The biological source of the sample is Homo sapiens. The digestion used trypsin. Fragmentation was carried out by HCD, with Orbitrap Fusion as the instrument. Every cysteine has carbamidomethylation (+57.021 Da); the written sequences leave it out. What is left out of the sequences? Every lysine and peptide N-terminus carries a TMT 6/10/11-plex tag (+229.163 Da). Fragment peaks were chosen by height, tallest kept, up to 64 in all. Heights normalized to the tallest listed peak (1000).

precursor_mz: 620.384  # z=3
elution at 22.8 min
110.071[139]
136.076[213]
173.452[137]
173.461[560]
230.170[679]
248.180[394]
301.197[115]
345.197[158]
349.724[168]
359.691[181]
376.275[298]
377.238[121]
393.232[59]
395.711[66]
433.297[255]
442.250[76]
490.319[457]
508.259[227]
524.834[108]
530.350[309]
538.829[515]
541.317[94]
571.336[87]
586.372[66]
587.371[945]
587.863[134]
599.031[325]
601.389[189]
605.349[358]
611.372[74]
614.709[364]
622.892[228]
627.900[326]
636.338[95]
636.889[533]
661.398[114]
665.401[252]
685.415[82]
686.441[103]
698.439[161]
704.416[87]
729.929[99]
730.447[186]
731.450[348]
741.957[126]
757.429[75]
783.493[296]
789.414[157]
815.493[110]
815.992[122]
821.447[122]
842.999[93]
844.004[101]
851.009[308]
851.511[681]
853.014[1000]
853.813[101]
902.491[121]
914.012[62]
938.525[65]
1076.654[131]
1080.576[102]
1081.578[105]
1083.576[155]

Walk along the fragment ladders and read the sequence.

The precursor has m/z 620.384 and charge 3+, which gives a neutral mass of 1858.130 Da.

y ladder (C-terminus first), start = water + proton (19.018):
y1 376.275: +357.257 = K(+229.16)
y2 433.297: +57.022 = G
y3 530.350: +97.053 = P
y4 587.371: +57.021 = G
y5 686.441: +99.070 = V
y6 783.493: +97.052 = P
Remaining mass between the last y ion and MH+: 1075.64 = a gap that this step does not resolve

Take a proton (1.007) as the start and read the b series from the N-terminus:
b1 377.238: +376.231 = F with the terminal +229.16
b2 490.319: +113.081 = L/I
b3 605.349: +115.030 = perhaps D
b5 1076.654: +471.305 = possibly K(+229.16) + N

That gives FL{115.030}{471.305}PVGPGK; these steps do not settle the rest. L is written for L/I.

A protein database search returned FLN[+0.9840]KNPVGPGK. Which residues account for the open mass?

Gap 115.030 -> N[+0.9840] (115.027)
Gap 471.305 -> K[+229.1629]N (471.301)
Total: 1858.129 Da calculated, 1858.130 Da from the precursor.

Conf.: almost certain, 99%
What each peak is:
y1 376.275
y2 433.297
y3 530.350
y4 587.371
y5 686.441
y6 783.493
y8^2 627.900
y9^2 685.415
y10^2 741.957
b1 377.238
b2 490.319
b3 605.349
b5 1076.654
b5^2 538.829
b7^2 636.889
b8^2 665.401
precursor-17^3 614.709
LN[+0.9840]K internal 586.372
whole tag 230.170